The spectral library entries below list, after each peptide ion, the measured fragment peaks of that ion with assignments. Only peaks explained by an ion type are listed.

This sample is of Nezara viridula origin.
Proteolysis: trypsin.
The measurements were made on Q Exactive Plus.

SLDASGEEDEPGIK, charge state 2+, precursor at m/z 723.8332
129.102 6 y1-18
130.086 3 y1-17
147.113 11 y1
159.076 7 internal-AS
173.128 100 a2
187.071 10 internal-DA
201.123 42 b2
229.118 6 internal-LD
256.092 2 internal-DAS-18
274.103 7 internal-DAS
298.140 2 b3-18
316.150 61 b3
359.194 3 a4
369.177 5 b4-18
387.188 10 b4
414.270 70 y4
456.211 5 b5-18
474.223 2 b5
525.302 6 y5-18
531.241 2 b6
543.315 10 y5
614.768 6 y12-18^2+
658.337 11 y6
787.383 22 y7
916.426 12 y8
973.446 57 y9
1042.460 3 y10-18
1060.478 53 y10
1113.513 2 y11-18
1131.513 24 y11
1229.505 3 y12-17
1246.542 49 y12
Posterior probability: 99%

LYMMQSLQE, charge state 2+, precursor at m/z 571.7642
84.045 47 Imm-E-18
86.097 100 Imm-L/I
101.071 37 Imm-Q
102.055 12 Imm-E
104.053 13 Imm-M
130.050 21 y1-18
136.076 36 Imm-Y
148.060 54 y1
173.128 16 internal-SL-28
198.088 4 internal-QS-18
201.123 15 internal-SL
216.098 4 internal-QS
242.149 11 internal-LQ
249.159 37 a2
258.108 49 y2-18
259.091 40 y2-17
260.107 10 internal-MQ
263.088 7 internal-MM
267.117 2 internal-YM-28
276.119 26 y2
277.154 46 b2
295.111 6 internal-YM
311.173 4 internal-QSL-18
329.130 5 internal-MQS-18
329.181 11 internal-QSL
347.138 6 internal-MQS
391.146 12 internal-MMQ
408.195 21 b3
459.205 2 y4-17
476.238 4 y4
539.237 2 b4
667.296 5 b5
736.313 7 b6-18
737.291 4 b6-17
754.330 4 b6
Posterior probability: 99%

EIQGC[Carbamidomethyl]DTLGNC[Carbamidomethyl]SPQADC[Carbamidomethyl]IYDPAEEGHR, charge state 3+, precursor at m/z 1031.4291
215.138 23 a2
225.123 6 b2-18
226.118 9 internal-PQ
243.133 5 b2
276.065 3 internal-C[Carbamidomethyl]D
297.156 2 internal-PQA
353.181 17 b3-18
369.199 9 y3
371.192 5 b3
398.189 28 y7^2+
410.202 8 b4-18
412.181 9 internal-PQAD
455.705 3 y8^2+
461.142 5 internal-QGC[Carbamidomethyl]D
498.241 11 y4
537.234 5 y9^2+
552.213 2 internal-DC[Carbamidomethyl]IY
570.229 2 b5-18
627.288 9 y5
673.793 2 y11^2+
698.331 4 y6
766.820 3 y13^2+
786.306 8 b7-18
795.374 100 y7
879.379 18 y15^2+
910.401 22 y8
917.404 6 b8
922.893 6 y16^2+
923.396 8 y16^2+ isotope
1002.909 3 y17^2+
1073.461 34 y9
1088.443 21 y19^2+
1144.991 3 y20^2+
1145.490 7 y20^2+ isotope
1186.554 10 y10
1195.512 6 y21^2+
1253.028 6 y22^2+
1318.521 2 b12-17
1335.534 2 b12
1346.571 8 y11
1361.555 12 y24^2+
1417.073 2 y25-17^2+
1425.569 2 y25^2+
1461.612 9 y12
1462.605 9 y12 isotope
1532.643 7 y13
1757.760 10 y15
Posterior probability: 99%

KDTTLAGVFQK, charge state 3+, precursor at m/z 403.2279
84.045 7 Imm-Q-17
84.081 29 Imm-K-17
86.097 100 Imm-L/I
101.071 9 Imm-Q
120.081 38 Imm-F
129.066 5 internal-AG
129.102 37 y1-18
130.086 8 y1-17
147.113 17 y1
157.097 5 internal-GV
157.133 6 internal-LA-28
185.128 5 internal-LA
215.139 3 internal-TL
226.118 4 b2-18
228.134 7 internal-AGV
244.129 16 b2
257.159 8 y2-18
258.143 14 y2-17
261.157 6 y4^2+
275.170 12 y2
276.134 22 internal-FQ
304.165 4 internal-GVF
327.166 4 b3-18
345.176 6 b3
422.239 45 y3
428.213 20 b4-18
446.224 23 b4
521.308 9 y4
531.311 5 a5
541.297 11 b5-18
559.306 26 b5
578.332 47 y5
649.364 25 y6
669.355 3 b7-18
687.362 8 b7
Posterior probability: 99%